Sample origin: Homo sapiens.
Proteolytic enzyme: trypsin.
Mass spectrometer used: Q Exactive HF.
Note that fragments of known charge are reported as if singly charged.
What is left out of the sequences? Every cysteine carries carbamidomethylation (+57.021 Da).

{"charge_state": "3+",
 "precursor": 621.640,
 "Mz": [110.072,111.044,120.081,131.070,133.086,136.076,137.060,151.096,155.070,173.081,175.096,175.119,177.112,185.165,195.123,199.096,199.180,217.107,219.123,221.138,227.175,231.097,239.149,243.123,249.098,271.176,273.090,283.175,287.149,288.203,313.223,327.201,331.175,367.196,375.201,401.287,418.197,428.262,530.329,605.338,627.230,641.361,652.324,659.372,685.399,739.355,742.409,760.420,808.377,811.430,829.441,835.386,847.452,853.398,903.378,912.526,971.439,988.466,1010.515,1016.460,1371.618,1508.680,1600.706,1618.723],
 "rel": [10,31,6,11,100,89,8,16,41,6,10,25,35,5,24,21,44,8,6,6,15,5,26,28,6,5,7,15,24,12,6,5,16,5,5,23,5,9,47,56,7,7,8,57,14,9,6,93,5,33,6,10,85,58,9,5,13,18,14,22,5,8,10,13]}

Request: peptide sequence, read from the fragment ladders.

From precursor m/z 621.640 and charge 3+, the neutral mass comes to 1861.898 Da.

From the C-terminus, the y series, with water plus one proton (19.018) as its origin:
y1 175.119: +156.101 = R
y2 288.203: +113.084 = L/I
y3 401.287: +113.084 = L/I
y4 530.329: +129.042 = E
y5 659.372: +129.043 = perhaps E
y6 760.420: +101.048 = T
y7 847.452: +87.032 = S
y8 1010.515: +163.063 = Y
y ion 1371.618: +361.103 = unidentified residues
y ion 1508.680: +137.062 = H
Last y -> MH+ (whole peptide): 354.23 = unidentified residues

Starting from a proton (1.007), the b series reads from the N-terminus:
b2 227.175: +226.168 = perhaps L/I + L/I
b ion 652.324: +425.149 = unidentified residues
b ion 739.355: +87.031 = S
b ion 853.398: +114.043 = N
b ion 1016.460: +163.062 = Y

Between the cleavages of b 227.175 and y 1508.680, by the precursor mass: 128.06 = Q
Between the cleavages of b 652.324 and y 1371.618, by the precursor mass: 160.03 = C(+57.02)

These steps get as far as [226.168]QHCSNYST[129.043]ELLR, leaving the gaps open. Mass does not tell L from I, so L stands for either.

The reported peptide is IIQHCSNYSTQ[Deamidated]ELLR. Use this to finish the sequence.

II accounts for the 226.168 gap (calc. 226.168).
Q[Deamidated] accounts for the 129.043 gap (calc. 129.043).
Peptide mass: 1861.899 Da (calculated).

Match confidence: very strong
Peak identities: 110.072: immonium H, 136.076: immonium Y, 175.119: y1, 199.180: a2, 227.175: b2, 231.097: internal-TQ[Deamidated], 271.176: y2-17, 288.203: y2, 401.287: y3, 418.197: b7-18^2+, 530.329: y4, 641.361: y5-18, 652.324: b5, 659.372: y5, 739.355: b6, 742.409: y6-18, 760.420: y6, 829.441: y7-18, 835.386: b7-18, 847.452: y7, 853.398: b7, 988.466: a8, 1010.515: y8, 1016.460: b8, 1371.618: y11, 1508.680: y12, 1618.723: y13-18